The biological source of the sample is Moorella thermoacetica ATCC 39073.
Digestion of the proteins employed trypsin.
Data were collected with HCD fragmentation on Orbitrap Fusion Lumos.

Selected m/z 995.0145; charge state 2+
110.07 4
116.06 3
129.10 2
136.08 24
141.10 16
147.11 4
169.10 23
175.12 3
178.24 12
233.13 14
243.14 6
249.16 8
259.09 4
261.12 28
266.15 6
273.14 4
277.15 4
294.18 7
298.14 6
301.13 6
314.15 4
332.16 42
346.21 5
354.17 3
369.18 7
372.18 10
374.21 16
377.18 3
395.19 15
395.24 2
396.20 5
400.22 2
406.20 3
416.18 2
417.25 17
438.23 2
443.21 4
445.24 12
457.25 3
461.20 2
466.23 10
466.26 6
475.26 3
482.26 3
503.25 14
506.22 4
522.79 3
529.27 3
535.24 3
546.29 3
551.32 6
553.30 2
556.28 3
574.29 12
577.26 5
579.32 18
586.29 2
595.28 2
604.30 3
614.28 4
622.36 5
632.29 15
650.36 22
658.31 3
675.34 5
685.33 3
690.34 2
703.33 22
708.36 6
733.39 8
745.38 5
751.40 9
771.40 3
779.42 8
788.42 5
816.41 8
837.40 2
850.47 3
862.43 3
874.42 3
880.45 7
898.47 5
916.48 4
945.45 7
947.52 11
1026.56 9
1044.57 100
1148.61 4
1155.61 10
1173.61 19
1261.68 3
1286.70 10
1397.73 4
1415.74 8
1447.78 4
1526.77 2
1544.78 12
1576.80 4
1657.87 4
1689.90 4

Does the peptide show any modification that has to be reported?
No modification to report.

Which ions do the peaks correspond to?
147.11: y1; 294.18: y2; 466.26: y4; 850.47: y8; 947.52: y9; 1044.57: y10; 522.79: y10 2+; 1173.61: y11; 1286.70: y12; 1415.74: y13; 1544.78: y14; 1657.87: y15; 169.10: b2; 332.16: b3; 445.24: b4; 574.29: b5; 703.33: b6; 816.41: b7; 945.45: b8; 129.10: y1-H2O; 277.15: y2-NH3; 1026.56: y10-H2O; 1155.61: y11-H2O; 1397.73: y13-H2O; 1526.77: y14-H2O; 314.15: b3-H2O; 556.28: b5-H2O; 685.33: b6-H2O; 1576.80: b15-H2O; 141.10: a2; 417.25: a4; 546.29: a5; 675.34: a6; 233.13: int(PY-CO); 243.14: int(IE); 259.09: int(EE); 261.12: int(PY); 266.15: int(PPA); 298.14: int(PAE); 354.17: int(IEE-H2O); 369.18: int(PAEA); 372.18: int(IEE); 374.21: int(PYI); 406.20: int(YIE); 466.23: int(PPAEA); 482.26: int(PAEAL); 503.25: int(PYIE); 535.24: int(YIEE); 553.30: int(PAEALA); 579.32: int(PPAEAL); 632.29: int(PYIEE); 745.38: int(PYIEEI); 136.08: imm Y

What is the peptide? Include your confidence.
{"APYIEEIEPPAEALATFK": "99%"}

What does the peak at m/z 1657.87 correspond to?
The peak at m/z 1657.87 is y15: the last 15 residues (IEEIEPPAEALATFK), charge 1+.

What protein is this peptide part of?
Pyridoxal 5'-phosphate synthase subunit PdxT (pdxT, Q2RMI9), residues 136 to 153 (other genes whose proteins hold it: 1).

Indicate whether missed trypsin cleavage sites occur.
No.

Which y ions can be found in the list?
y1, y2, y4, y8, y9, y10, y11, y12, y13, y14 and y15.